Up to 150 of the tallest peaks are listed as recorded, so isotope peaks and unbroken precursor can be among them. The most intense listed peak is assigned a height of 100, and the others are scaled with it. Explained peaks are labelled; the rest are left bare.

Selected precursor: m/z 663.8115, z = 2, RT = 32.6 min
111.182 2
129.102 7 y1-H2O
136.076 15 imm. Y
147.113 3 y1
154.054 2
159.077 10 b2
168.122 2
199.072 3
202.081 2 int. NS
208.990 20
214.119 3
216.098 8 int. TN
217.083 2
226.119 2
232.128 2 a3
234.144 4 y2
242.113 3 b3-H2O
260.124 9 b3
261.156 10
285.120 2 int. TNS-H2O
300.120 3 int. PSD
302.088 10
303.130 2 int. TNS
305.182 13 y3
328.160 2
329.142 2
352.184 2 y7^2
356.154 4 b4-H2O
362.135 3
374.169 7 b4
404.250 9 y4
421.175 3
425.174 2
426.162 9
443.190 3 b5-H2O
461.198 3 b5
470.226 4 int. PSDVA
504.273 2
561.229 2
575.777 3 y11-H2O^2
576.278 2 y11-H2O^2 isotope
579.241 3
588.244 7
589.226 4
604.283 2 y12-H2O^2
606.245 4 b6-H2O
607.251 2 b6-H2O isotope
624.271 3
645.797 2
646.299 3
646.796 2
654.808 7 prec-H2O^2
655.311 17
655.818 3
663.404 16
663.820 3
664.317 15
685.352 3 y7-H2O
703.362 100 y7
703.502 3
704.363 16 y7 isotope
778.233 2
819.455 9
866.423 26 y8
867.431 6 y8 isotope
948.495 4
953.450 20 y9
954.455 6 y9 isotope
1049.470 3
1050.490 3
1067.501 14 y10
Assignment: TGTNSYPSDVASK
Est. probability: 99%
Mods: none
Calculated monoisotopic mass: 1325.6099 Da
Intensity explained: 64%
Bond coverage: 9 of 12
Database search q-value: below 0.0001
Protein match: Carboxypeptidase (BSQ49_07200, A0A3S6QPQ1)
Precursor neutral mass: 1325.608 Da
Order taken from the database: T1-G2, P7-D9

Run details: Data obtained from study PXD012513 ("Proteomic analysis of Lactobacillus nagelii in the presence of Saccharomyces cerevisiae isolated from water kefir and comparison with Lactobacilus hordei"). Recorded for this sample: organism: Liquorilactobacillus hordei; strain: TMW 1.1822; material: whole culture cells; treatment: none (single culture); time: 10 hour; medium: water kefir medium. Protease: trypsin. Fragmentation: HCD; instrument: Q Exactive HF.